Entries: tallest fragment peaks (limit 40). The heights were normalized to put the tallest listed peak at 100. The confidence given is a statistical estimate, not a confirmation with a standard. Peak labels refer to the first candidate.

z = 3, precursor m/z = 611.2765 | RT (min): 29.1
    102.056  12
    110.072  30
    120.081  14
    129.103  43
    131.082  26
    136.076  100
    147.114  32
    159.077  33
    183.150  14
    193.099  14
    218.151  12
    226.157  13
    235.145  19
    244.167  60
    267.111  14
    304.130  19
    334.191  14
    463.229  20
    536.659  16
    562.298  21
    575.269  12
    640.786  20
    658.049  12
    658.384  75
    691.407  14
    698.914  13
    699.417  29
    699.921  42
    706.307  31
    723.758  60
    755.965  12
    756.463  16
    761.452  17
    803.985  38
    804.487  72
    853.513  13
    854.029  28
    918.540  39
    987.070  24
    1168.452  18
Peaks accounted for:
147.114 y1 +K
244.167 y2 +P
575.269 y9^2
640.786 y10^2 +M
706.307 y11^2 +M
159.077 b2 +GT
129.103 y1-18
226.157 y2-18
304.130 b3-18
131.082 a2
102.056 E immonium
110.072 H immonium
120.081 F immonium
136.076 Y immonium
Peptide: GTYVMMFDHYEDVPK - good
Mods: none
Monoisotopic mass: 1830.7957 Da
Mass error: +6.5 ppm
Intensity explained: 40%
Bonds covered: 6 of 14
Source protein: Elongation factor G (fusA, A0A8S0W1Y7)
Position in protein: 665-679
Order taken from the database: G1-T2, Y3-V4, F7-V13

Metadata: The material is from Acididesulfobacillus acetoxydans. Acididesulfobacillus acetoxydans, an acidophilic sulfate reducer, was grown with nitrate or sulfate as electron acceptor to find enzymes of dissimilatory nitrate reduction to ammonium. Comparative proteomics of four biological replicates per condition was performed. Experimental condition: strain: DSM 29876; material: cells; medium: anoxic basal medium with glycerol and yeast extract; time: mid-exponential phase; treatment: sulfate as electron acceptor (20 mM sulfate). Enzymatic digestion was performed using trypsin. Note that the data were acquired on Orbitrap Exploris 480 with HCD fragmentation.